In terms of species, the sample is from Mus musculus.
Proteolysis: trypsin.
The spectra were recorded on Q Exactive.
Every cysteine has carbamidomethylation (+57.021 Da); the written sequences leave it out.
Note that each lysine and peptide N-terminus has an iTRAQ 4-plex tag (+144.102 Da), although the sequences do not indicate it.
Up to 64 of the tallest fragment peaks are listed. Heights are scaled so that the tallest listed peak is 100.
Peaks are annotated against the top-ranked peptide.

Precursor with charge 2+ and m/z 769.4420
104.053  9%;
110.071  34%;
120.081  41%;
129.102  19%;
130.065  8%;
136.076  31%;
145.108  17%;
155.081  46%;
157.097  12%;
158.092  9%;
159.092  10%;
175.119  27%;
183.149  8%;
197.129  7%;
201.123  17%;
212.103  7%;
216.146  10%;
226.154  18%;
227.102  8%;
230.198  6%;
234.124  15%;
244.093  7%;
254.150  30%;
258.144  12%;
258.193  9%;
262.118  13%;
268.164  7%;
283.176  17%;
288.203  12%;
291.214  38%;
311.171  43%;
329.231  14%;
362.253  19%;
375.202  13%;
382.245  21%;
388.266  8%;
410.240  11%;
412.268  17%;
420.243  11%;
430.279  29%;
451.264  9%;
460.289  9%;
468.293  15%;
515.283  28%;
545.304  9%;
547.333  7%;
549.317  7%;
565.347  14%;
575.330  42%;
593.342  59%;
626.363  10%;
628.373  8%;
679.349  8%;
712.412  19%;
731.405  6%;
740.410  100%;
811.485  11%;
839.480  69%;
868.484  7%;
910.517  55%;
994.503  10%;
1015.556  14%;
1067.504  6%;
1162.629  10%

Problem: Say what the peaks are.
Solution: 515.28 (y6), 628.37 (y7), 216.15 (b1), 329.23 (b2), 430.28 (b3), 593.34 (b4), 740.41 (b5), 839.48 (b6), 910.52 (b7), 412.27 (b3-H2O), 575.33 (b4-H2O), 565.35 (a4), 712.41 (a5), 811.49 (a6), 129.10 (GV-CO internal), 155.08 (PG internal), 157.10 (GV internal), 254.15 (PGV internal), 268.16 (LPG internal), 311.17 (PGVG internal), 410.24 (PGVGV internal), 120.08 (immonium F), 136.08 (immonium Y), 145.11 (intact tag)

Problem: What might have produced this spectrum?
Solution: ALTYFVALPGVGVS (prob. 99%)

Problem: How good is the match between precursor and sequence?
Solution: The m/z calculates to 769.4410, so the error is +1.4 ppm.